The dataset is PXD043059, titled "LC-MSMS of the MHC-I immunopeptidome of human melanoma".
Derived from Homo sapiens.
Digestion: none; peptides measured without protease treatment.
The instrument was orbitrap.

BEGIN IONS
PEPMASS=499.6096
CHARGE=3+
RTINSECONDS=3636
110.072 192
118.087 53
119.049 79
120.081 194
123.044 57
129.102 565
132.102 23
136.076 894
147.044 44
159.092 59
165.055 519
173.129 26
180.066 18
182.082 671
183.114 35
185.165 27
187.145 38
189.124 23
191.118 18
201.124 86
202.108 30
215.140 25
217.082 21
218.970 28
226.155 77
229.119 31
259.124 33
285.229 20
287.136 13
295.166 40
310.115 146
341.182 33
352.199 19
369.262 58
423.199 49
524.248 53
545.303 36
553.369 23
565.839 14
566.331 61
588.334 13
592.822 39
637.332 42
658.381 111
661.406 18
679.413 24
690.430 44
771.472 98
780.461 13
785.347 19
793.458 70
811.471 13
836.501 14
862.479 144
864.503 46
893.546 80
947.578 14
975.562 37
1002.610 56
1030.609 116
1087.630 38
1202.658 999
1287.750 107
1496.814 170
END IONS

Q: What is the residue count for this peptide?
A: It contains 13 residues.

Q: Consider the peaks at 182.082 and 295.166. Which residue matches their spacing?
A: The match is leucine or isoleucine (L/I): gap 113.084, residue mass 113.084.

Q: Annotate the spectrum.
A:
  182.082 y1 +Y
  295.166 y2 +L
  341.182 b3 +[-17.0265]-QTK
  566.331 b5 +PK
  679.413 b6 +L
  780.461 b7 +T
  893.546 b8 +I
  1030.609 b9 +H
  1087.630 b10 +G
  1202.658 b11 +D
  658.381 b12^2 +L
  661.406 b6-18
  592.822 b11-18^2
  1002.610 a9
  1496.814 precursor
  187.145 internal LT-28
  201.124 internal DL-28
  215.140 internal LT
  226.155 internal KP
  229.119 internal DL
  310.115 internal HGD
  352.199 internal TIH
  423.199 internal IHGD
  553.369 internal PKLTI
  690.430 internal PKLTIH
  110.072 H immonium
  136.076 Y immonium

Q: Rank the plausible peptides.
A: [-17.0265]-QTKPKLTIHGDLY
Certainty: 99%
Other contenders: none found

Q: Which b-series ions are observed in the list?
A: b3, b5, b6, b7, b8, b9, b10, b11 and b12.

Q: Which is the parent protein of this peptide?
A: Splicing factor 3B subunit 2 (SF3B2, Q13435), residues 579 to 591.

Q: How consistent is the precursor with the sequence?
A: Using the theoretical m/z of 499.6084, one obtains an error of +2.3 ppm.